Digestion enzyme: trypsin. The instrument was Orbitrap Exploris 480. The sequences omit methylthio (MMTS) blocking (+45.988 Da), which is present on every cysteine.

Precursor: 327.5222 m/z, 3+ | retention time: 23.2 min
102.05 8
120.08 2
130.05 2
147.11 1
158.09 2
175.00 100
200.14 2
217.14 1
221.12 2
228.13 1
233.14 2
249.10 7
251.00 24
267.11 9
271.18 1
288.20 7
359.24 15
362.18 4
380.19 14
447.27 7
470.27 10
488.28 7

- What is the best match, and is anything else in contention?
  EHIIEALR (secure, 99%)

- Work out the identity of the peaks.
  288.20 = y2 | 359.24 = y3 | 488.28 = y4 | 267.11 = b2 | 380.19 = b3 | 158.09 = y1-NH3 | 271.18 = y2-NH3 | 470.27 = y4-H2O | 249.10 = b2-H2O | 362.18 = b3-H2O | 102.05 = a1